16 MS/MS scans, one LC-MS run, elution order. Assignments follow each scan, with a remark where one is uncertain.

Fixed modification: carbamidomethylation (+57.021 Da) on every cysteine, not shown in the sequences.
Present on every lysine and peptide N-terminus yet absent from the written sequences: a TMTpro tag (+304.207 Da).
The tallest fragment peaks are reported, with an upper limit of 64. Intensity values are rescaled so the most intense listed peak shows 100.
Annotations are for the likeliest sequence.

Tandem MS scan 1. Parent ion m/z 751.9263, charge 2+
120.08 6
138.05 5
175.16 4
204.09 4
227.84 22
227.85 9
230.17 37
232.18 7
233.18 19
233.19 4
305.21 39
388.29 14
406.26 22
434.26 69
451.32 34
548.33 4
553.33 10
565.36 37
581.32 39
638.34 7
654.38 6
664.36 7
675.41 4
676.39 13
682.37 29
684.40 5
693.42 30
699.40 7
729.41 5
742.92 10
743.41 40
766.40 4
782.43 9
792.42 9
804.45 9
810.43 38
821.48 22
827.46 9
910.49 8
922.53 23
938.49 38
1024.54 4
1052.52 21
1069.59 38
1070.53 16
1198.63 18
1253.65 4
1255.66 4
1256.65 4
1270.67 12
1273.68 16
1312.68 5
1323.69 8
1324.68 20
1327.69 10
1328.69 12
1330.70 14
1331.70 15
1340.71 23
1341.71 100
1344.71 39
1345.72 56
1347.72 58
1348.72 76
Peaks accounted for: 451.32 [y1+ +K] | 565.36 [y2+ +N] | 693.42 [y3+ +Q] | 821.48 [y4+ +Q] | 922.53 [y5+ +T] | 1069.59 [y6+ +F] | 434.26 [b1+ +E] | 581.32 [b2+ +F] | 682.37 [b3+ +T] | 810.43 [b4+ +Q] | 938.49 [b5+ +Q] | 1052.52 [b6+ +N] | 548.33 [y2-NH3+] | 675.41 [y3-H2O+] | 676.39 [y3-NH3+] | 804.45 [y4-NH3+] | 664.36 [b3-H2O+] | 792.42 [b4-H2O+] | 406.26 [a1+] | 553.33 [a2+] | 654.38 [a3+] | 782.43 [a4+] | 910.49 [a5+] | 1024.54 [a6+] | 742.92 [precursor-H2O++] | 743.41 [precursor-NH3++] | 120.08 [immonium F] | 305.21 [tag ion]
Proposed sequence: EFTQQNK
Confidence: 99%
Species: Homo sapiens

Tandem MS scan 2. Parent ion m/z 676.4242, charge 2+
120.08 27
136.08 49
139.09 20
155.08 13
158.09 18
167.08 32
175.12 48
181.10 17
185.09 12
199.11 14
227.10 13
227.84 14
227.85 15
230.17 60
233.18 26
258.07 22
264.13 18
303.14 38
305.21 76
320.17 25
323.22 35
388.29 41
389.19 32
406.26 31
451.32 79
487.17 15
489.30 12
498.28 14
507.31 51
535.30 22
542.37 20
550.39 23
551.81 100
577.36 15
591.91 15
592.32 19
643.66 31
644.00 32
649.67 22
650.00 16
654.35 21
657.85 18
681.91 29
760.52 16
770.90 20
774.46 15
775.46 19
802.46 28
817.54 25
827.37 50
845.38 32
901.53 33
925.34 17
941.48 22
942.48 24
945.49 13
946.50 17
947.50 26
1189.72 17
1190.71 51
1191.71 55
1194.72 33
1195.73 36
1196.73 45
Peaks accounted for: 451.32 [y1+ +K] | 550.39 [y2+ +V] | 760.52 [y4+ +PI] | 817.54 [y5+ +G] | 406.26 [b1+ +T] | 535.30 [b2+ +E] | 592.32 [b3+ +G] | 802.46 [b5+ +PI] | 901.53 [b6+ +V] | 507.31 [a2+] | 774.46 [a5+] | 305.21 [tag ion]
Proposed sequence: TEGPIVK
Confidence: 99%
Species: Homo sapiens

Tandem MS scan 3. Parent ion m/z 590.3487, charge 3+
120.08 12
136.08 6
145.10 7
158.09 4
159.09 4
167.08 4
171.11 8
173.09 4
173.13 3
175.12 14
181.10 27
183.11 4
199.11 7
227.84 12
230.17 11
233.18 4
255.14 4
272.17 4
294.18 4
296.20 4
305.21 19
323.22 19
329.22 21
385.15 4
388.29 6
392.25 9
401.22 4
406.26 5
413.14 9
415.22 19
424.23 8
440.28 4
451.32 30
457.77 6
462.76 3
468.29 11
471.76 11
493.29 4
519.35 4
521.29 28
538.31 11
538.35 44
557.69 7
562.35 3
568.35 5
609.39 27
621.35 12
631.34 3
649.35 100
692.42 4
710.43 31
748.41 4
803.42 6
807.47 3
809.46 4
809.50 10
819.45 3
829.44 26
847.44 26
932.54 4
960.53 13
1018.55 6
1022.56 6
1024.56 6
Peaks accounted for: 451.32 [y1+ +K] | 538.35 [y2+ +S] | 609.39 [y3+ +A] | 710.43 [y4+ +T] | 809.50 [y5+ +V] | 392.25 [b1+ +S] | 521.29 [b2+ +E] | 649.35 [b3+ +Q] | 847.44 [b5+ +PT] | 960.53 [b6+ +L] | 692.42 [y4-H2O+] | 631.34 [b3-H2O+] | 829.44 [b5-H2O+] | 493.29 [a2+] | 621.35 [a3+] | 819.45 [a5+] | 932.54 [a6+] | 145.10 [internal TA-CO] | 171.11 [internal PT-CO] | 173.09 [internal TA] | 181.10 [internal PT-H2O] | 199.11 [internal PT] | 305.21 [tag ion]
Proposed sequence: SEQPTLVTASK
Confidence: 99%
Species: Homo sapiens

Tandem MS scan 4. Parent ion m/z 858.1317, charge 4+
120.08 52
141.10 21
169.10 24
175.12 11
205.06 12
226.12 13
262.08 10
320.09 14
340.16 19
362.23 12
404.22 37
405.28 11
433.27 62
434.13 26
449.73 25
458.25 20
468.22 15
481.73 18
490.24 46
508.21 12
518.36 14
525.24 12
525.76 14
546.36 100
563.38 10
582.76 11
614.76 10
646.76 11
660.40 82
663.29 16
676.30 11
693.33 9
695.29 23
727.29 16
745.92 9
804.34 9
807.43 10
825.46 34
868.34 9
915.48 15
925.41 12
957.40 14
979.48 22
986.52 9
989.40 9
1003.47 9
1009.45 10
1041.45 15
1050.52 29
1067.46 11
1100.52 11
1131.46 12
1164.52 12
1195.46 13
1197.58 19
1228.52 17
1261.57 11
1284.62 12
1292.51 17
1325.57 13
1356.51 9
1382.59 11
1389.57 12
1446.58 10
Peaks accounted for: 175.12 [y1+ +R] | 1195.46 [y10+] | 1292.51 [y11+ +P] | 646.76 [y11++] | 1389.57 [y12+ +P] | 695.29 [y12++] | 1446.58 [y13+ +G] | 957.40 [y18++] | 1041.45 [y20++ +PA] | 362.23 [b1+ +G] | 433.27 [b2+ +A] | 546.36 [b3+ +I] | 660.40 [b4+ +N] | 405.28 [a2+] | 518.36 [a3+] | 120.08 [immonium F]
Proposed sequence: GAINMGDAFS[+79.9663]PAPAGNQGPPPMMGMNMNNR
Confidence: 90%
Species: Homo sapiens

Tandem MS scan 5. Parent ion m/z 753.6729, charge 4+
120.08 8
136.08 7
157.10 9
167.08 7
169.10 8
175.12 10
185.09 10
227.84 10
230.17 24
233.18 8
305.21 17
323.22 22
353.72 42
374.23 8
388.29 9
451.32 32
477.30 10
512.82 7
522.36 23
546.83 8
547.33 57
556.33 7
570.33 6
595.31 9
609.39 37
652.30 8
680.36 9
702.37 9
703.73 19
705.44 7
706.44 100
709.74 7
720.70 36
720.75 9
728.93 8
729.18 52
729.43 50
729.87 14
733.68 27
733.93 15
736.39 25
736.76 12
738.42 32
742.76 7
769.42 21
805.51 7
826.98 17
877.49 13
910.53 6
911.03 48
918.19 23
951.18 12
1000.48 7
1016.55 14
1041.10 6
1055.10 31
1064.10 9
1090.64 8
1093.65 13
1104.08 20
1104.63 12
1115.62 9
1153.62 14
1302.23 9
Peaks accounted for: 451.32 [y1+ +K] | 522.36 [y2+ +A] | 609.39 [y3+ +S] | 706.44 [y4+ +P] | 353.72 [y4++] | 805.51 [y5+ +V] | 826.98 [y13++] | 911.03 [y15++ +PA] | 477.30 [b3++ +KSE] | 512.82 [b4++ +A] | 680.36 [b7++ +S[+79.9663]PA] | 1104.08 [b15++] | 736.39 [b15+++] | 1153.62 [b16++ +V] | 769.42 [b16+++] | 1093.65 [b5-H3PO4+] | 547.33 [b5-H3PO4++] | 1055.10 [b15-H3PO4++] | 1104.63 [b16-H3PO4++] | 729.18 [precursor-H3PO4++++] | 157.10 [internal PS-CO] | 167.08 [internal PS-H2O] | 169.10 [internal PA] | 185.09 [internal PS] | 595.31 [internal PPASLE] | 305.21 [tag ion] | 729.43 [precursor-H3PO4++++ isotope]
Proposed sequence: KSEAS[+79.9663]PAPRPPASLEVPSAK
Confidence: 90%
Species: Homo sapiens

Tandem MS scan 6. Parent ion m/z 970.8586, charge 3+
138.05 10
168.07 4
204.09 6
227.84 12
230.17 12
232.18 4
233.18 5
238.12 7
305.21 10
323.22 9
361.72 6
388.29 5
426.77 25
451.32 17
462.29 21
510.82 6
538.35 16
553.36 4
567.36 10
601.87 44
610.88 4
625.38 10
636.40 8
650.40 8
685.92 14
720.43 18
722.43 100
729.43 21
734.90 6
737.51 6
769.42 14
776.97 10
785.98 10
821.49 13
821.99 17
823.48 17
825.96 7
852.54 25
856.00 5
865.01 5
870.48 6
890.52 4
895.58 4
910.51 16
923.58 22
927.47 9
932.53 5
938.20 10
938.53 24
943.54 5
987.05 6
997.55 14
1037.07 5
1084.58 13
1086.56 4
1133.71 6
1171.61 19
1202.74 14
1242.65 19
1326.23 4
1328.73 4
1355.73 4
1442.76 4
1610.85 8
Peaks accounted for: 451.32 [y1+ +K] | 538.35 [y2+ +S] | 625.38 [y3+ +S] | 722.43 [y4+ +P] | 361.72 [y4++] | 823.48 [y5+ +T] | 910.51 [y6+ +S] | 997.55 [y7+ +S] | 1084.58 [y8+ +S] | 1171.61 [y9+ +S] | 1242.65 [y10+ +A] | 1355.73 [y11+ +I] | 1442.76 [y12+ +S] | 1610.85 [y14+ +PA] | 737.51 [b1+ +K] | 852.54 [b2+ +D] | 426.77 [b2++] | 923.58 [b3+ +A] | 462.29 [b3++] | 510.82 [b4++ +P] | 1133.71 [b5+ +I] | 567.36 [b5++] | 734.90 [b8++ +S[+79.9663]PA] | 870.48 [b11++ +SIA] | 1202.74 [b6-H3PO4+] | 601.87 [b6-H3PO4++] | 650.40 [b7-H3PO4++] | 685.92 [b8-H3PO4++] | 729.43 [b9-H3PO4++] | 769.42 [b9-H2O++] | 785.98 [b10-H3PO4++] | 825.96 [b10-H2O++] | 821.49 [b11-H3PO4++] | 865.01 [b12-H3PO4++] | 1086.56 [b16-NH3++] | 895.58 [a3+] | 938.20 [precursor-H3PO4+++] | 305.21 [tag ion] | 821.99 [b11-H3PO4++ isotope] | 938.53 [precursor-H3PO4+++ isotope]
Proposed sequence: KDAPIS[+79.9663]PASIASSSSTPSSK
Confidence: 99%
Species: Homo sapiens

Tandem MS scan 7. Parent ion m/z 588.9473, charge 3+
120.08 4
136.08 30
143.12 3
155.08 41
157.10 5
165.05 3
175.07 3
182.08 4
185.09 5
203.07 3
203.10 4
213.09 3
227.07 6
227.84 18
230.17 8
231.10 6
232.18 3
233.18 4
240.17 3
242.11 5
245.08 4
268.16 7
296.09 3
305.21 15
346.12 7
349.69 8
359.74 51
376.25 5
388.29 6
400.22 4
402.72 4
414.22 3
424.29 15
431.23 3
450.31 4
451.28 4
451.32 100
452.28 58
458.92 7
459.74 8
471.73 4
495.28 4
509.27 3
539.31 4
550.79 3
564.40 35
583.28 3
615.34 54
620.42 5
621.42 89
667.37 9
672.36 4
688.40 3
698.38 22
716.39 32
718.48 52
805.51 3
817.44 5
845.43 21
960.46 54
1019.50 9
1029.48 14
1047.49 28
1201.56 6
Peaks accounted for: 182.08 [y1+ +Y] | 376.25 [b1+ +A] | 539.31 [b2+ +Y] | 667.37 [b3+ +Q] | 402.72 [b4++ +H] | 431.23 [b5++ +G] | 459.74 [b6++ +G] | 509.27 [b7++ +V] | 550.79 [b8-H2O++] | 583.28 [precursor-NH3+++] | 136.08 [immonium Y] | 305.21 [tag ion]
Proposed sequence: AYQHGGVTGLS[+79.9663]QY
Confidence: 60%
Not ruled out: AYQHGGVT[+79.9663]GLSQY 25%
The site of the modification is ambiguous.
Species: Homo sapiens
Likely co-fragmented peptide: FYTEDSPGLK (3+), giving 451.32 [y1+] | 564.40 [y2+] | 615.34 [b2+] | 621.42 [y3+] | 716.39 [b3+] | 718.48 [y4+] | 805.51 [y5+] | 845.43 [b4+] | 960.46 [b5+] | 1047.49 [b6+] | 1201.56 [b8+]

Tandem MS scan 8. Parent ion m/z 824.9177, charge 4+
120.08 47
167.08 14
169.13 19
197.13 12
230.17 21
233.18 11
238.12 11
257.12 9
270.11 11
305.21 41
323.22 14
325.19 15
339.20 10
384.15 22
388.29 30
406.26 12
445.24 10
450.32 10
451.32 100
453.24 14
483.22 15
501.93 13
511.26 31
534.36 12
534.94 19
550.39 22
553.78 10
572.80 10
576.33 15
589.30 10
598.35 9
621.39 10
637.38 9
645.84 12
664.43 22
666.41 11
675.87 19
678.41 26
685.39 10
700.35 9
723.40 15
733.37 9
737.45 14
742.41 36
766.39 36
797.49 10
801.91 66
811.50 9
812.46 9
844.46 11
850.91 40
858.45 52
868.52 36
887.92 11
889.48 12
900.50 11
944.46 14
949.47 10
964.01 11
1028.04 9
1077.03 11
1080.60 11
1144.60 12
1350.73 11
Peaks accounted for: 451.32 [y1+ +K] | 598.35 [y2+ +M[+15.9949]] | 685.39 [y3+ +S] | 742.41 [y4+ +G] | 889.48 [y5+ +F] | 445.24 [y5++] | 1144.60 [y8+ +PSA] | 572.80 [y8++] | 406.26 [b1+ +T] | 850.91 [b9++] | 1077.03 [b13++] | 534.36 [y2-CH4SO+] | 621.39 [y3-CH4SO+] | 678.41 [y4-CH4SO+] | 1080.60 [y8-CH4SO+] | 576.33 [b3-H2O+] | 723.40 [b4-H2O+] | 964.01 [b12-H3PO4++] | 1028.04 [b13-H3PO4++] | 325.19 [internal PVQ] | 453.24 [internal PVQQ] | 120.08 [immonium F] | 305.21 [tag ion]
Proposed sequence: TTSFAES[+79.9663]CKPVQQPSAFGSM[+15.9949]K
Confidence: 55%
Not ruled out: TTS[+79.9663]FAESCKPVQQPSAFGSM[+15.9949]K 30%; TT[+79.9663]SFAESCKPVQQPSAFGSM[+15.9949]K 15%
The site of the modification is ambiguous.
Species: Homo sapiens

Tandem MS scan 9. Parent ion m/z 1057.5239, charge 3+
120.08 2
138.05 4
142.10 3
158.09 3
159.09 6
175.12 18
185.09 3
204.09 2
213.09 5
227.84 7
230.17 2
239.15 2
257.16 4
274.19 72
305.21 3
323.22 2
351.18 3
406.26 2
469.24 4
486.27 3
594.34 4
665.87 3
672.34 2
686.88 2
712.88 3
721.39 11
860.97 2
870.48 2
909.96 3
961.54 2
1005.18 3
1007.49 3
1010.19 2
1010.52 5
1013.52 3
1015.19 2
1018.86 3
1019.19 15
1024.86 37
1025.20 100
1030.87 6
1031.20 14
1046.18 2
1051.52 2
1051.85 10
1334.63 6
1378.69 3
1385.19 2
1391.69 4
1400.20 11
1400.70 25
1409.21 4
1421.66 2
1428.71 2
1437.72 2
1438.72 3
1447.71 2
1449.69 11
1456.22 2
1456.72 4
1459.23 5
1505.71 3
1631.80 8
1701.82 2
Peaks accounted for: 175.12 [y1+ +R] | 274.19 [y2+ +V] | 486.27 [y4+ +PD] | 672.34 [y5+ +W] | 1007.49 [y8+ +TFS] | 1334.63 [y11+ +PTE] | 1421.66 [y12+ +S] | 1631.80 [y14+ +PL] | 406.26 [b1+ +T] | 594.34 [b3+ +TS] | 961.54 [b7+] | 686.88 [b11++] | 158.09 [y1-NH3+] | 257.16 [y2-NH3+] | 469.24 [y4-NH3+] | 721.39 [b12-H3PO4++] | 909.96 [b15-H2O++] | 1400.20 [b24-H3PO4++] | 1024.86 [precursor-H3PO4+++] | 1051.52 [precursor-H2O+++] | 1051.85 [precursor-NH3+++] | 185.09 [internal SP] | 213.09 [internal PD] | 120.08 [immonium F] | 159.09 [immonium W] | 305.21 [tag ion] | 1025.20 [precursor-H3PO4+++ isotope] | 1400.70 [b24-H3PO4++ isotope]
Proposed sequence: TTSPGGRPSARS[+79.9663]PLSPTETFSWPDVR
Confidence: 98%
Species: Homo sapiens

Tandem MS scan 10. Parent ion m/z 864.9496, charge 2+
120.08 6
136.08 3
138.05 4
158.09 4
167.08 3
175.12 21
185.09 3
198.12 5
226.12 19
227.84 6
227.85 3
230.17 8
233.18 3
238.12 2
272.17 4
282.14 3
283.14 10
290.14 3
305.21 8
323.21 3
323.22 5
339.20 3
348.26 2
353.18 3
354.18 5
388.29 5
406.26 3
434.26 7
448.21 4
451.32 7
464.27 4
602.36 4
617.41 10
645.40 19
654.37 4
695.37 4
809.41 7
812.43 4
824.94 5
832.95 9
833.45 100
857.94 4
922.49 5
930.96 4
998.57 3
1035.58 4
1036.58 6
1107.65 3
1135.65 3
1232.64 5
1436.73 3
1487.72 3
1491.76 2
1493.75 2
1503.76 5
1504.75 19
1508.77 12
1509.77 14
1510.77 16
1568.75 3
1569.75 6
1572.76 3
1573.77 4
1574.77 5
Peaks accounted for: 175.12 [y1+ +R] | 290.14 [y2+ +D] | 448.21 [y4+ +GT] | 434.26 [b1+ +E] | 695.37 [b3+ +FN] | 809.41 [b4+ +N] | 922.49 [b5+ +L] | 1035.58 [b6+ +L] | 158.09 [y1-NH3+] | 406.26 [a1+] | 832.95 [precursor-CH4SO++] | 120.08 [immonium F] | 305.21 [tag ion]
Proposed sequence: EFNNLLVM[+15.9949]GTDR
Confidence: 90%
Species: Homo sapiens

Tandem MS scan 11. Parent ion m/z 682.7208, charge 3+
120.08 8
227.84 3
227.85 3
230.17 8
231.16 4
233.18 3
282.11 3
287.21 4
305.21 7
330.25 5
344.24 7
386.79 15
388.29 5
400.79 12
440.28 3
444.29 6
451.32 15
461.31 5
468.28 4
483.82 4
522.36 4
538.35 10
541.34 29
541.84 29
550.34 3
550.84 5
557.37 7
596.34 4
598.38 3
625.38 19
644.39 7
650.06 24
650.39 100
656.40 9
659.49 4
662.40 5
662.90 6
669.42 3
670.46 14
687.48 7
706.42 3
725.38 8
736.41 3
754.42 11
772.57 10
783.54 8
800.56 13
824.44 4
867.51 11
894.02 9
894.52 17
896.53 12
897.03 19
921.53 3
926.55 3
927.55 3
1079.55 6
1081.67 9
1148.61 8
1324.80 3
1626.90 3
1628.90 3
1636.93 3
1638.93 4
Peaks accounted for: 451.32 [y1+ +K] | 538.35 [y2+ +S] | 625.38 [y3+ +S] | 754.42 [y4+ +E] | 867.51 [y5+ +I] | 461.31 [b1+ +R] | 231.16 [b1++] | 687.48 [b3+ +IL] | 344.24 [b3++] | 800.56 [b4+ +I] | 400.79 [b4++] | 736.41 [y4-H2O+] | 1148.61 [y8-H3PO4+] | 557.37 [b2-NH3+] | 670.46 [b3-NH3+] | 783.54 [b4-NH3+] | 483.82 [b6-H3PO4++] | 1081.67 [b7-H3PO4+] | 541.34 [b7-H3PO4++] | 662.40 [b9-H3PO4++] | 659.49 [a3+] | 772.57 [a4+] | 650.06 [precursor-H3PO4+++] | 305.21 [tag ion] | 541.84 [b7-H3PO4++ isotope] | 662.90 [b9-H3PO4++ isotope]
Proposed sequence: RILIPS[+79.9663]DIESSK
Confidence: 99%
Species: Homo sapiens

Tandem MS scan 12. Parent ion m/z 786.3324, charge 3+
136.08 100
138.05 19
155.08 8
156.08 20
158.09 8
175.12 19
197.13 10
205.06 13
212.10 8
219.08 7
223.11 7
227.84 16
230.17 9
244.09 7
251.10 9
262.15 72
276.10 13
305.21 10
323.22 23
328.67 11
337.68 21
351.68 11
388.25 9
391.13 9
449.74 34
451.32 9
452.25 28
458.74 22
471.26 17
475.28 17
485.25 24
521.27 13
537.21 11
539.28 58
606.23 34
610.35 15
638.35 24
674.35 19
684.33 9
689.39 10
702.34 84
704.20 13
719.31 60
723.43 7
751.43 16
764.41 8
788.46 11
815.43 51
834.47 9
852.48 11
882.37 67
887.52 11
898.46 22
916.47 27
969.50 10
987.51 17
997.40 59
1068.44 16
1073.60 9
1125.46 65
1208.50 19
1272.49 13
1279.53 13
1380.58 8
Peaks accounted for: 175.12 [y1+ +R] | 262.15 [y2+ +S] | 537.21 [y4+ +CD] | 704.20 [y5+ +S[+79.9663]] | 452.25 [b1+ +M[+15.9949]] | 539.28 [b2+ +S] | 702.34 [b3+ +Y] | 815.43 [b4+ +L] | 916.47 [b5+ +T] | 987.51 [b6+ +A] | 158.09 [y1-NH3+] | 606.23 [y5-H3PO4+] | 719.31 [y6-H3PO4+] | 882.37 [y7-H3PO4+] | 997.40 [y8-H3PO4+] | 1068.44 [y9-H3PO4+] | 1125.46 [y10-H3PO4+] | 1272.49 [y11-H3PO4+] | 475.28 [b2-CH4SO+] | 521.27 [b2-H2O+] | 638.35 [b3-CH4SO+] | 684.33 [b3-H2O+] | 751.43 [b4-CH4SO+] | 852.48 [b5-CH4SO+] | 898.46 [b5-H2O+] | 969.50 [b6-H2O+] | 674.35 [a3+] | 205.06 [internal M[+15.9949]G] | 219.08 [internal AM[+15.9949]] | 223.11 [internal SY-CO] | 244.09 [internal GAD] | 251.10 [internal SY] | 276.10 [internal AM[+15.9949]G] | 391.13 [internal M[+15.9949]GAD] | 136.08 [immonium Y] | 305.21 [tag ion]
Proposed sequence: M[+15.9949]SYLTAM[+15.9949]GADYLS[+79.9663]CDSR
Confidence: 99%
Species: Homo sapiens

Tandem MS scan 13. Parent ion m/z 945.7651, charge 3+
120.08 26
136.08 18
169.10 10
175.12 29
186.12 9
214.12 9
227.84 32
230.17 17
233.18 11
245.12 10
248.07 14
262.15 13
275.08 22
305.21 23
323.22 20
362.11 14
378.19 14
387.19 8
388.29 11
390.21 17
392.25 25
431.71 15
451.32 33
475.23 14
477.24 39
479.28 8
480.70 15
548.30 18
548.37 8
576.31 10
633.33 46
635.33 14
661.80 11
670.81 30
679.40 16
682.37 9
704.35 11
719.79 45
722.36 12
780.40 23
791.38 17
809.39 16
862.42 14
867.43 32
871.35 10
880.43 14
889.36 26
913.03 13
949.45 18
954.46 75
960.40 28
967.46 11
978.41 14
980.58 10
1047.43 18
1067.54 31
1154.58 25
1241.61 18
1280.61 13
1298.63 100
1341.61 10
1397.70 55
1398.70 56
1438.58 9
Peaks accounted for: 175.12 [y1+ +R] | 262.15 [y2+ +S] | 390.21 [y4+ +GA] | 477.24 [y5+ +S] | 576.31 [y6+ +V] | 633.33 [y7+ +G] | 780.40 [y8+ +F] | 867.43 [y9+ +S] | 954.46 [y10+ +S] | 1067.54 [y11+ +L] | 1154.58 [y12+ +S] | 1241.61 [y13+ +S] | 1298.63 [y14+ +G] | 1397.70 [y15+ +V] | 392.25 [b1+ +S] | 479.28 [b2+ +S] | 978.41 [b7+] | 1438.58 [b11+] | 245.12 [y2-NH3+] | 1280.61 [y14-H2O+] | 548.30 [b3-H3PO4+] | 635.33 [b4-H3PO4+] | 722.36 [b5-H3PO4+] | 809.39 [b6-H3PO4+] | 889.36 [b6-H2O+] | 880.43 [b7-H3PO4+] | 960.40 [b7-H2O+] | 967.46 [b8-H3PO4+] | 1047.43 [b8-H2O+] | 186.12 [internal NV-CO] | 214.12 [internal NV] | 248.07 [internal SC] | 275.08 [internal CN] | 362.11 [internal SCN] | 120.08 [immonium F] | 305.21 [tag ion] | 1398.70 [y15+ isotope]
Proposed sequence: SSS[+79.9663]SSSASCNVVGSSLSSFGVSGASR
Confidence: 55%
Not ruled out: SSSS[+79.9663]SSASCNVVGSSLSSFGVSGASR 30%; SSSSS[+79.9663]SASCNVVGSSLSSFGVSGASR 10%
The site of the modification is ambiguous.
Species: Homo sapiens

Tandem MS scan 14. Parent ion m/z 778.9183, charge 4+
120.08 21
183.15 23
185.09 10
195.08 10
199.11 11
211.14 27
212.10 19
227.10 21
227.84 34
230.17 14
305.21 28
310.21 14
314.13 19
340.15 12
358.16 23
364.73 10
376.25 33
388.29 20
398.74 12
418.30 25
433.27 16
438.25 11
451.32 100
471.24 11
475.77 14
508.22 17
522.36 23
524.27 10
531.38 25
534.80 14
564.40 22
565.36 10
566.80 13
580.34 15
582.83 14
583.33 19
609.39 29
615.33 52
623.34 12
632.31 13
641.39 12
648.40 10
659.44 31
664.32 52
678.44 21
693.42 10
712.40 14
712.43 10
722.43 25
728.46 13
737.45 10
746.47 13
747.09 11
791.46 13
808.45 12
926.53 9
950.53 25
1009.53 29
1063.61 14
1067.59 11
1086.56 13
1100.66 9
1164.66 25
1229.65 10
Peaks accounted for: 451.32 [y1+ +K] | 522.36 [y2+ +A] | 609.39 [y3+ +S] | 737.45 [y5+ +GA] | 433.27 [b1+ +Q] | 580.34 [b2+ +F] | 693.42 [b3+ +I] | 808.45 [b4+ +D] | 1009.53 [b6+ +SN] | 310.21 [internal PLV] | 120.08 [immonium F] | 305.21 [tag ion]
Proposed sequence: QFIDSNPNQPLVILEM[+15.9949]ESGASAK
Confidence: 90%
Species: Homo sapiens

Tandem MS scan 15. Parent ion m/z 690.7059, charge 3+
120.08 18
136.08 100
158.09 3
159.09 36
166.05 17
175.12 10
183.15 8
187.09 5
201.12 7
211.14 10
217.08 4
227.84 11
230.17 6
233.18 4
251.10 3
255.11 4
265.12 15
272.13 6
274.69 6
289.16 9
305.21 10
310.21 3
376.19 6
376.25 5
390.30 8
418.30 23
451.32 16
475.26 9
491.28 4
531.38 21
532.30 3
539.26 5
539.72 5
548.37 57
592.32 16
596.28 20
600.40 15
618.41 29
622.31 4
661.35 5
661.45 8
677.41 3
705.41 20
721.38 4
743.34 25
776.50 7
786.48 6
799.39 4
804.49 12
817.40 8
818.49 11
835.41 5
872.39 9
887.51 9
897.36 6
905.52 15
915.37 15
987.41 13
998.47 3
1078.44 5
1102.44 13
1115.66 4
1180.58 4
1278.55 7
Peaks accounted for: 451.32 [y1+ +K] | 548.37 [y2+ +P] | 274.69 [y2++] | 661.45 [y3+ +L] | 376.25 [b1+ +A] | 532.30 [b3-H3PO4+] | 661.35 [b4-H3PO4+] | 835.41 [b6-H3PO4+] | 915.37 [b6-H2O+] | 998.47 [b7-H3PO4+] | 1078.44 [b7-H2O+] | 1278.55 [b9-H2O+] | 136.08 [immonium Y] | 305.21 [tag ion]
Proposed sequence: ASS[+79.9663]ESSYLSILPK
Confidence: 50%
Not ruled out: AS[+79.9663]SESSYLSILPK 30%; ASSES[+79.9663]SYLSILPK 15%
The site of the modification is ambiguous.
Species: Homo sapiens

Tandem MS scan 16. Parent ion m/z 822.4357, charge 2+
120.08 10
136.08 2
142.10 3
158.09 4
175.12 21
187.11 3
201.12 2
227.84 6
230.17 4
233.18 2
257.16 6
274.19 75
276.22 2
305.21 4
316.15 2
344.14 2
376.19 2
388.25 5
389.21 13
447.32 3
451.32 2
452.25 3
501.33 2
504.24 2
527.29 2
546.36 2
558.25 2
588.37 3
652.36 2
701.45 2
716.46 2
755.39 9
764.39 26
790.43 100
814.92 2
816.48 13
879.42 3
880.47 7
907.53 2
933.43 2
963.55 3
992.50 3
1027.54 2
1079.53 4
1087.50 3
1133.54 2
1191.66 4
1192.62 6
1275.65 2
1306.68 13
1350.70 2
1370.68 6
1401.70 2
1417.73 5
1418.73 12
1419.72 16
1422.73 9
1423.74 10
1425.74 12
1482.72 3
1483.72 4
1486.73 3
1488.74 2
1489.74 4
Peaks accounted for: 175.12 [y1+ +R] | 274.19 [y2+ +V] | 389.21 [y3+ +D] | 504.24 [y4+ +D] | 764.39 [y6+ +FL] | 879.42 [y7+ +D] | 992.50 [y8+ +L] | 1079.53 [y9+ +S] | 1192.62 [y10+ +L] | 452.25 [b1+ +M[+15.9949]] | 652.36 [b3+ +LS] | 880.47 [b5+ +LD] | 1027.54 [b6+ +F] | 1370.68 [b9+ +LDD] | 158.09 [y1-NH3+] | 257.16 [y2-NH3+] | 501.33 [b2-CH4SO+] | 588.37 [b3-CH4SO+] | 701.45 [b4-CH4SO+] | 816.48 [b5-CH4SO+] | 963.55 [b6-CH4SO+] | 1191.66 [b8-CH4SO+] | 1306.68 [b9-CH4SO+] | 790.43 [precursor-CH4SO++] | 316.15 [internal SLD] | 344.14 [internal LDD] | 376.19 [internal LDF] | 120.08 [immonium F] | 305.21 [tag ion]
Proposed sequence: M[+15.9949]LSLDFLDDVR
Confidence: 99%
Species: Homo sapiens

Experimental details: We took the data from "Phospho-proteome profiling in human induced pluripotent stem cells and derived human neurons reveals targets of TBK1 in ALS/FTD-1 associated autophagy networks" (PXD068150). The sample derives from Homo sapiens. Cell pellets lysed in guanidine HCl, reduced, alkylated, LysC/trypsin digested, TMTpro 18-plex labelled and pooled; TiO2 phosphopeptide enrichment with flow-through kept; high-pH reversed-phase fractionation; Orbitrap LC-MS/MS with HCD MS2. Sample conditions: method: TMTpro 18-plex, Orbitrap HCD MS2. Proteins were subjected to digestion with trypsin. The method of fragmentation was HCD.